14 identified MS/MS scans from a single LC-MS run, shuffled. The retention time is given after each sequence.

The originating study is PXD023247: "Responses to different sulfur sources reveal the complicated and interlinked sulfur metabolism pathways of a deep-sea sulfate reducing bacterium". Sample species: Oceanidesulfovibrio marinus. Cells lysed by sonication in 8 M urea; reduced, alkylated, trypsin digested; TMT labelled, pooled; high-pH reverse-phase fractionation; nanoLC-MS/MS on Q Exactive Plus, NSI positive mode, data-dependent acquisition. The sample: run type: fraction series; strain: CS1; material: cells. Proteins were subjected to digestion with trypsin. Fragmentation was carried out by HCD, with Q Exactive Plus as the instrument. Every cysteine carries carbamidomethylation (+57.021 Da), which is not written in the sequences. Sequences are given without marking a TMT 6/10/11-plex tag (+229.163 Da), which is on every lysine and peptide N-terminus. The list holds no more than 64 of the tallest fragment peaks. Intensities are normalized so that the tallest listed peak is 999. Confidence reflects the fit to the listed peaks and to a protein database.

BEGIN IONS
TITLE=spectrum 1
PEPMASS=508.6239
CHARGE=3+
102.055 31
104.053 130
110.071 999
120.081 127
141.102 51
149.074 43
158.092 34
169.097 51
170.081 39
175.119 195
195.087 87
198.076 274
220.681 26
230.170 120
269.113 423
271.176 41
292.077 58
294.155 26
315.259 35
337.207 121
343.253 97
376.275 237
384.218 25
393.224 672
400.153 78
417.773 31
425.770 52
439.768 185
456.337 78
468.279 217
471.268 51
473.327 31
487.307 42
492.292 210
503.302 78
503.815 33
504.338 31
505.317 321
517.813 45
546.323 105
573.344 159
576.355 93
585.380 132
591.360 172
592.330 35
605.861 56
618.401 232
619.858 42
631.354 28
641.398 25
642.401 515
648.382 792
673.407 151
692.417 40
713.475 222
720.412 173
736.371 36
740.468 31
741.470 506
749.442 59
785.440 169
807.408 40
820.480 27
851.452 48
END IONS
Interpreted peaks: y1 376.275, y2 505.317, y3 576.355, y4 673.407, y4 2+ 337.207, b3 573.344, b4 720.412, b5 851.452, y2-H2O 487.307, a4 692.417, imm(E) 102.055, imm(M) 104.053, imm(F) 120.081, whole tag 230.170
Peptide: TLEFMPAEK 98%
Apparently also in the isolation window: ILEGVHGVGFIR, charge 3, m/z 509.31; its peaks: y1 175.119, b2 456.337, y4 492.292, b3 585.380, y5 591.360, b4 642.401, y6 648.382, b5 741.470, y7 785.440
RT: 41.6 min

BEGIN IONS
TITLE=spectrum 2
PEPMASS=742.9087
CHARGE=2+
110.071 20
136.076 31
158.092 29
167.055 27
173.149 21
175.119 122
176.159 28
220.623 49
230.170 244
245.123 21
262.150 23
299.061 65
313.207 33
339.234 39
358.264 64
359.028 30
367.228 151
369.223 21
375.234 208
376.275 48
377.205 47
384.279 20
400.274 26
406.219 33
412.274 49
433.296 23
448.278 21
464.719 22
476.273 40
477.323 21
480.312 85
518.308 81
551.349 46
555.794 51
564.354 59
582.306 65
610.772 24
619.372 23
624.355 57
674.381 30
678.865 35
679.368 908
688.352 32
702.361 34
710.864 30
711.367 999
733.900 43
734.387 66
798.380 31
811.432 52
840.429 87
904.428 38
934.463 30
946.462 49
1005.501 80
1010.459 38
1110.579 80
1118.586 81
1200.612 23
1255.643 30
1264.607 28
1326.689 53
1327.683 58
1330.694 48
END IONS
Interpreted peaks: y1 175.119, y2 262.150, y3 375.234, y6 674.381, y8 934.463, y9 1005.501, y10 1118.586, b1 367.228, b2 480.312, b3 551.349, b5 811.432, b5 2+ 406.219, b8 1110.579, b8 2+ 555.794, y1-NH3 158.092, y2-NH3 245.123, a1 339.234, precursor-H2O 2+ 733.900, precursor-NH3 2+ 734.387, imm(H) 110.071, whole tag 230.170
Peptide: HLAMEIADISR 99%
RT: 33.7 min

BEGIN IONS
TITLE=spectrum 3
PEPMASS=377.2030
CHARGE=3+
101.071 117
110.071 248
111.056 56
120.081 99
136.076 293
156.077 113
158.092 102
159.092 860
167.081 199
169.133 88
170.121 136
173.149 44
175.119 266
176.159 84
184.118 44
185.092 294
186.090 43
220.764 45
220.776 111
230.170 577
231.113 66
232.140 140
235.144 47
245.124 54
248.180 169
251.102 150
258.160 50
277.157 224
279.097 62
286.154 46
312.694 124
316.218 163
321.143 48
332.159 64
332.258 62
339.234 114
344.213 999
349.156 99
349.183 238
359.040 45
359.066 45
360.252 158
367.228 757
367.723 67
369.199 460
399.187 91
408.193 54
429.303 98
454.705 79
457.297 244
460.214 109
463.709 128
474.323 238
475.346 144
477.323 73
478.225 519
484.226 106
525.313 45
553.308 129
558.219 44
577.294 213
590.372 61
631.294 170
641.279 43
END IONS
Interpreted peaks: y1 175.119, y3 349.183, y4 478.225, y5 577.294, b1 367.228, b1 2+ 184.118, b2 553.308, b2 2+ 277.157, y1-NH3 158.092, y2-NH3 245.124, y3-NH3 332.159, y4-H2O 460.214, a1 339.234, a2 525.313, imm(H) 110.071, imm(W) 159.092, whole tag 230.170
Peptide: HWVESSR 99%
RT: 11.3 min

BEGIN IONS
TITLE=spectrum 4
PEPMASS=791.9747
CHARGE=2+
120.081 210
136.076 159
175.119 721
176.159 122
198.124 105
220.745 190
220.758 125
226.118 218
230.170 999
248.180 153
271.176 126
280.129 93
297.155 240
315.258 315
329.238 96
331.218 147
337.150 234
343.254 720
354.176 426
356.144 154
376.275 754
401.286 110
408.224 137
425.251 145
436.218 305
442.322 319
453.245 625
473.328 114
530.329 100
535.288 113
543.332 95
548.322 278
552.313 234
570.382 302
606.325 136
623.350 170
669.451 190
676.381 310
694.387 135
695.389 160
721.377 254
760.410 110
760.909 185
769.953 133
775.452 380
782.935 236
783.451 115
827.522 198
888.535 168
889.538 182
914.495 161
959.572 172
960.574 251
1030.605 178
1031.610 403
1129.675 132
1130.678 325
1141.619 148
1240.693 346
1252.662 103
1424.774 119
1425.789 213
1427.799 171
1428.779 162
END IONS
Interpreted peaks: y1 175.119, y3 401.286, y4 530.329, y8 914.495, y10 1141.619, y11 1240.693, b1 343.254, b2 442.322, b3 570.382, b4 669.451, b6 827.522, y2-NH3 271.176, a1 315.258, precursor-NH3 2+ 783.451, int(PEE) 356.144, whole tag 230.170
Peptide: IVQVGTPEEILR 99%
RT: 44.1 min

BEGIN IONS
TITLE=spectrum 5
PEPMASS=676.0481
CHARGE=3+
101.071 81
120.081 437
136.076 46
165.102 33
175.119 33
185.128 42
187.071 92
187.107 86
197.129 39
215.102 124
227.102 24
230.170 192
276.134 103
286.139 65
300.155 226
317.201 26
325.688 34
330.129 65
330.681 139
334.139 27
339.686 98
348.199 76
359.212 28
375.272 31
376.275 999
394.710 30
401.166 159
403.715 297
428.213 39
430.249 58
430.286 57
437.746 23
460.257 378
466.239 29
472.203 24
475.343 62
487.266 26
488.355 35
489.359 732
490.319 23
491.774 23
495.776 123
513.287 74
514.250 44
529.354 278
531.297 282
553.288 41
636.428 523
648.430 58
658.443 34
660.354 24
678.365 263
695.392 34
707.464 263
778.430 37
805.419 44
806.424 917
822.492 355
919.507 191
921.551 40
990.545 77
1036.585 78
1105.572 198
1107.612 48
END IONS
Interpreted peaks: y1 376.275, y2 489.359, y3 636.428, y4 707.464, y5 822.492, y6 921.551, y7 1036.585, b1 359.212, b2 430.249, b3 531.297, b4 678.365, b5 806.424, b6 919.507, b7 990.545, b8 1105.572, b3-H2O 513.287, b4-H2O 660.354, a5 778.430, int(IA) 185.128, int(AD) 187.071, int(DV-CO) 187.107, int(DV) 215.102, int(FQ) 276.134, int(ADV) 286.139, int(IAD) 300.155, int(DVD) 330.129, int(DAF) 334.139, int(ADVD) 401.166, int(QIAD) 428.213, int(FQIA) 460.257, imm(Q) 101.071, imm(F) 120.081, whole tag 230.170
Peptide: EATFQIADVDAFLK 99%
RT: 56.3 min

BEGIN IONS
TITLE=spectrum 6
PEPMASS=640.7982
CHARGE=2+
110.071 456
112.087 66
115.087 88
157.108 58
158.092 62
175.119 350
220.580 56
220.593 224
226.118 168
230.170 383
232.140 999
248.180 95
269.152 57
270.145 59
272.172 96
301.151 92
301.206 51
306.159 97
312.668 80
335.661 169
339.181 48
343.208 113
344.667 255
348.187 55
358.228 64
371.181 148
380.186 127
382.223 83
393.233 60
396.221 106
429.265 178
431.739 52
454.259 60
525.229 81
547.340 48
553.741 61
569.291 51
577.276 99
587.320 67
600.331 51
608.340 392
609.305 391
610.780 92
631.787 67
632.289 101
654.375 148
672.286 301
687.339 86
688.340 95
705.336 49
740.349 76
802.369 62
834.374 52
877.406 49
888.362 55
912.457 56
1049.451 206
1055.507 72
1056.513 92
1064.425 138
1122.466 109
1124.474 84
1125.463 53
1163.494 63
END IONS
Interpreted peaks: y1 175.119, y2 232.140, y6 672.286, y8 888.362, b1 393.233, b3 609.305, b4 740.349, b5 877.406, b7 1049.451, b7 2+ 525.229, b8 2+ 553.741, y1-H2O 157.108, y1-NH3 158.092, precursor-H2O 2+ 631.787, precursor-NH3 2+ 632.289, imm(H) 110.071, imm(R-NH3) 112.087, whole tag 230.170
Peptide: YTDMHGDGR 99%
Apparently also in the isolation window: SHM(ox)SAVDDEQAAEMR, charge 3, m/z 641.29; its peaks: y2 306.159, b2 454.259, y5 577.276, y6 705.336, y7 834.374, y9 1064.425, y10 1163.494
RT: 10.7 min

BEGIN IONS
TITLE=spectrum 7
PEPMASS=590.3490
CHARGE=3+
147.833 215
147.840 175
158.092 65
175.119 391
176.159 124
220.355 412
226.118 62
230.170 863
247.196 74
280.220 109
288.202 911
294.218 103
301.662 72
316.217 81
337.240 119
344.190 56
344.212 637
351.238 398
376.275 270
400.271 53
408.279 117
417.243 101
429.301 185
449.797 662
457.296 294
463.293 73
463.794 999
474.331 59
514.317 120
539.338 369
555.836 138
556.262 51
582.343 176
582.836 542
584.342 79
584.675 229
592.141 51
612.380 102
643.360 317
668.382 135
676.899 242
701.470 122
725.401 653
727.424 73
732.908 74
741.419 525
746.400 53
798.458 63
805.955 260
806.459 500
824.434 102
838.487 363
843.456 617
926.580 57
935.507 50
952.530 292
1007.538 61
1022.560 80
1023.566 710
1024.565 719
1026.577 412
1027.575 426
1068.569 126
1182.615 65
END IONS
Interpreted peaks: y1 175.119, y2 288.202, y3 417.243, y6 746.400, y7 843.456, y9 1068.569, y10 1182.615, b1 2+ 294.218, b2 701.470, b2 2+ 351.238, b4 926.580, b4 2+ 463.794, b6 2+ 555.836, b7 2+ 612.380, b8 2+ 676.899, b9 2+ 741.419, y1-NH3 158.092, b8-NH3 2+ 668.382, b9-NH3 2+ 732.908, precursor-H2O 3+ 584.342, precursor-NH3 3+ 584.675, int(PSLEE) 556.262, whole tag 230.170
Peptide: KNPQPSLEEIR 99%
RT: 23.2 min

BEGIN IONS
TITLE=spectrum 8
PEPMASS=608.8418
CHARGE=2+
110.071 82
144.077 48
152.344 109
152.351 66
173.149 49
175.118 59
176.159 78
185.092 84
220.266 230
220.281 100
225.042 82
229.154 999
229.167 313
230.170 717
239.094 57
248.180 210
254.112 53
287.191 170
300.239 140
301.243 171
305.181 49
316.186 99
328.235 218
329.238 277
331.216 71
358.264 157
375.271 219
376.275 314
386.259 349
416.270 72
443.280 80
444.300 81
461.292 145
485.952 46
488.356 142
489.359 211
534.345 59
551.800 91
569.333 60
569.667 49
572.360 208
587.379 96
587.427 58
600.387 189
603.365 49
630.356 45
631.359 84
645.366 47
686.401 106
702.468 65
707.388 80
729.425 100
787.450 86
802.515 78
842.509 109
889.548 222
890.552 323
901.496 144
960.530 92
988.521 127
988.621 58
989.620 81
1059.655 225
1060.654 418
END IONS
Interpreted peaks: y2 229.154, y3 316.186, b1 331.216, b2 444.300, b3 572.360, b4 686.401, b5 787.450, b6 901.496, b7 988.521, a7 960.530, whole tag 230.170
Peptide: TLQNTNSPL 99%
RT: 29.3 min

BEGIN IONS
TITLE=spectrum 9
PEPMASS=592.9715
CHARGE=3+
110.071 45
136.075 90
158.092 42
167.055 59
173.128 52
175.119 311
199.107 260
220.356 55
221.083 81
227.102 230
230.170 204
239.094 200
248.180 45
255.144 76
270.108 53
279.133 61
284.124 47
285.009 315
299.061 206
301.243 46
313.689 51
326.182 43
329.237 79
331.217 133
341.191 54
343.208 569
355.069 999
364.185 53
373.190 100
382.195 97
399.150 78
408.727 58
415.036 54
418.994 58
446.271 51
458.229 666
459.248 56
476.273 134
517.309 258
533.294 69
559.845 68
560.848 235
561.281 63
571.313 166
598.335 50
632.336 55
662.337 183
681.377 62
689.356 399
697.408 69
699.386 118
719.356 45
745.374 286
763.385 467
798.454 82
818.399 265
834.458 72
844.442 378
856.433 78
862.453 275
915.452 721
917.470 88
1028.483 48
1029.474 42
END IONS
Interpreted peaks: y1 175.119, y4 446.271, y5 517.309, y6 632.336, y7 689.356, y8 818.399, y9 915.452, y9 2+ 458.229, b1 329.237, b2 476.273, b3 533.294, b4 662.337, b5 763.385, b6 862.453, y1-NH3 158.092, b4-CH4SO 598.335, b5-CH4SO 699.386, b5-H2O 745.374, b6-CH4SO 798.454, b6-H2O 844.442, a1 301.243, a6 834.458, int(PE-CO) 199.107, int(PE) 227.102, int(PEG) 284.124, int(PEGD) 399.150, whole tag 230.170
Peptide: VM(ox)GETVPEGDATAVR 99%
RT: 21.7 min

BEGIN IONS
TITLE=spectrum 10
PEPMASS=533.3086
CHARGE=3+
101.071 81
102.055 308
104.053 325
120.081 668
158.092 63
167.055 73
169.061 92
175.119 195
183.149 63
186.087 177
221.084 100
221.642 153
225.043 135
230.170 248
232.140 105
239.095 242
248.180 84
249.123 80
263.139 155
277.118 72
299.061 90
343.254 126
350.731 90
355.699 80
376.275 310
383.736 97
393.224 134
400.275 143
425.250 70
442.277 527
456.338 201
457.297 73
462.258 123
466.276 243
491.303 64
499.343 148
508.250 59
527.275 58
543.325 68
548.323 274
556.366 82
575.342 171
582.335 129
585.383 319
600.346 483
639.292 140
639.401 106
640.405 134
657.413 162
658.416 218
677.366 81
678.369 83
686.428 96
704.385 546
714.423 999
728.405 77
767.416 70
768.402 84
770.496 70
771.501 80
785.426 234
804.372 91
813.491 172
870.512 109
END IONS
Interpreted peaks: y1 175.119, y2 232.140, y4 442.277, y4 2+ 221.642, y5 543.325, y6 600.346, y7 728.405, y8 785.426, b1 343.254, b2 456.338, b3 585.383, b4 714.423, b5 813.491, b6 870.512, y1-NH3 158.092, y4-NH3 425.250, y6-H2O 582.335, y7-H2O 2+ 355.699, y8-H2O 767.416, y8-NH3 768.402, a4 686.428, imm(Q) 101.071, imm(E) 102.055, whole tag 230.170
Peptide: LLEEVGQGTPLGR 99%
Apparently also in the isolation window: QVVTIFEGDK, charge 3, m/z 531.98; its peaks: y1 376.275, b2 457.297, y2 491.303, y3 548.323, b3 556.366, b4 657.413, y4 677.366, b5 770.496
RT: 41.8 min

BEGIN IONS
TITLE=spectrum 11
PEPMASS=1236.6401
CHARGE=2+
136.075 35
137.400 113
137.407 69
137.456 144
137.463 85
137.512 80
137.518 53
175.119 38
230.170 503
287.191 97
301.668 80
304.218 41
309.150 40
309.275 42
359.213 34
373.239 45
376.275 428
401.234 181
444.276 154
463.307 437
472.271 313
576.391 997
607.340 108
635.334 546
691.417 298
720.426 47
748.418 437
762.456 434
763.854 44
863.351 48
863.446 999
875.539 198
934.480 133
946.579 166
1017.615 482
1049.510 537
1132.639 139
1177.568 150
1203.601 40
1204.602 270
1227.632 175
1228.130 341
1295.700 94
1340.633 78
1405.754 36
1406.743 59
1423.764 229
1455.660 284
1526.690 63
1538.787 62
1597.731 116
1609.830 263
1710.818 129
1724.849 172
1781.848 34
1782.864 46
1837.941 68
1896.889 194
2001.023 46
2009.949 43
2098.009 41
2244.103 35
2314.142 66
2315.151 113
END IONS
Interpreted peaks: y1 376.275, y2 463.307, y3 576.391, y4 691.417, y5 762.456, y6 875.539, y7 946.579, y8 1017.615, y9 1132.639, y10 1295.700, y11 1423.764, y12 1538.787, y13 1609.830, y14 1724.849, y15 1837.941, b1 287.191, b2 401.234, b3 472.271, b4 635.334, b5 748.418, b6 863.446, b7 934.480, b8 1049.510, b9 1177.568, b10 1340.633, b11 1455.660, b12 1526.690, b13 1597.731, b14 1710.818, b15 1781.848, b16 1896.889, b17 2009.949, y11-H2O 1405.754, y11-NH3 1406.743, a2 373.239, a3 444.276, a4 607.340, a5 720.426, precursor-H2O 2+ 1227.632, precursor-NH3 2+ 1228.130, imm(Y) 136.075, whole tag 230.170, b15 13C 1782.864
Peptide: GNAYIDADQYDAAIADLSK 99%
RT: 46.5 min

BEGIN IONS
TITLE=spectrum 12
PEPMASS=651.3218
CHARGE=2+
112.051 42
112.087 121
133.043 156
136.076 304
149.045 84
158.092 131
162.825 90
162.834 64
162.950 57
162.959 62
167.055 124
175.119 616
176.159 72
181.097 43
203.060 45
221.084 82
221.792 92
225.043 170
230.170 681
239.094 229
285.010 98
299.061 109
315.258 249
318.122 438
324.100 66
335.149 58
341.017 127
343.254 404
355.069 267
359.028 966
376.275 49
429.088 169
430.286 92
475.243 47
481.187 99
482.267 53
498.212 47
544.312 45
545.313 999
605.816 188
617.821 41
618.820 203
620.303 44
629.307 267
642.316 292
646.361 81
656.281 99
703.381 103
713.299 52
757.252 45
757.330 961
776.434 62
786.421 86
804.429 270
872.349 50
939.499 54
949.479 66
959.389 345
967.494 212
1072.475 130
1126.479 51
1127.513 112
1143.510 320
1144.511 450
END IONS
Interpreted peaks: y1 175.119, y2 335.149, y3 498.212, y5 656.281, y6 757.330, y7 872.349, y8 959.389, b1 343.254, b2 430.286, b3 545.313, b4 646.361, b5 703.381, b6 804.429, b7 967.494, b8 1127.513, y1-NH3 158.092, y2-NH3 318.122, y3-NH3 481.187, b6-H2O 786.421, b7-H2O 949.479, a1 315.258, a6 776.434, a7 939.499, precursor-H2O 2+ 642.316, int(YC) 324.100, imm(R-NH3) 112.087, imm(C(cam)) 133.043, imm(Y) 136.076, whole tag 230.170
Peptide: LSDTGTYCR 99%
RT: 17.1 min

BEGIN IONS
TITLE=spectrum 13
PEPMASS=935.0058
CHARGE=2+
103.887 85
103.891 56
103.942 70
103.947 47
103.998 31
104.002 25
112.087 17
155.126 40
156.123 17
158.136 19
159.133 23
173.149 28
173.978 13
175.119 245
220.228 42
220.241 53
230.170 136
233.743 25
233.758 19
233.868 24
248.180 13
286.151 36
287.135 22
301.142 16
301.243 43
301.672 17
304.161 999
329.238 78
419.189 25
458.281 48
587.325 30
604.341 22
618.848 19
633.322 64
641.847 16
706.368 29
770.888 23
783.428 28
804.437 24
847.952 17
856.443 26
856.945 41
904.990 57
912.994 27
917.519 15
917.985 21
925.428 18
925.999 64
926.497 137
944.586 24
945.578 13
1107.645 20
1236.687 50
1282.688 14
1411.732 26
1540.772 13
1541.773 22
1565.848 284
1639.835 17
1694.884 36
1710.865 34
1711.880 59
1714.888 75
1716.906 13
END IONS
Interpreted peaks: y1 175.119, y2 304.161, y3 419.189, y5 633.322, y7 925.428, y8 1282.688, y8 2+ 641.847, y9 1411.732, y9 2+ 706.368, y10 1540.772, y10 2+ 770.888, b1 329.238, b2 458.281, b3 587.325, b4 944.586, b5 1107.645, b6 1236.687, b6 2+ 618.848, b9 1565.848, b9 2+ 783.428, b10 1694.884, b10 2+ 847.952, y2-H2O 286.151, y2-NH3 287.135, a1 301.243, precursor-H2O 2+ 925.999, precursor-NH3 2+ 926.497, imm(R-NH3) 112.087, whole tag 230.170, y10 13C 1541.773
Peptide: VEEKYELTDER 99%
RT: 24.8 min

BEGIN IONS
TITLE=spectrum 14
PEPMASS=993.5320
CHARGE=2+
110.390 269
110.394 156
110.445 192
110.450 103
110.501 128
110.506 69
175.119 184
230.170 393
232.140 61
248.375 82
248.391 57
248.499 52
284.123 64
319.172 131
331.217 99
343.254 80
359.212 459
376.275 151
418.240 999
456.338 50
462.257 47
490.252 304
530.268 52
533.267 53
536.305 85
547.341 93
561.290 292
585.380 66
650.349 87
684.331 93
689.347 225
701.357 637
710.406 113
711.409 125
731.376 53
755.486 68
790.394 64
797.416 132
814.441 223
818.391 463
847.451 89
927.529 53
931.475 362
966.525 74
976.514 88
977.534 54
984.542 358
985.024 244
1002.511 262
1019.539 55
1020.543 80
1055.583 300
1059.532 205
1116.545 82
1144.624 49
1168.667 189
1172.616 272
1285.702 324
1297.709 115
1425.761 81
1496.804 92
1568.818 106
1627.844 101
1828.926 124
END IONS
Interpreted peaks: y1 175.119, y2 232.140, y3 319.172, y4 418.240, y5 533.267, y7 701.357, y8 814.441, y9 927.529, y10 984.542, y11 1055.583, y12 1168.667, y13 1297.709, y14 1425.761, y15 1496.804, y16 1627.844, b1 359.212, b2 490.252, b3 561.290, b4 689.347, b5 818.391, b6 931.475, b7 1002.511, b8 1059.532, b9 1172.616, b10 1285.702, b13 1568.818, y7-NH3 684.331, y8-NH3 797.416, a1 331.217, a2 462.257, a5 790.394, a9 1144.624, precursor-NH3 2+ 985.024, int(PAD) 284.123, whole tag 230.170
Peptide: EMAQEIAGLLPADVSGR 99%
RT: 50.7 min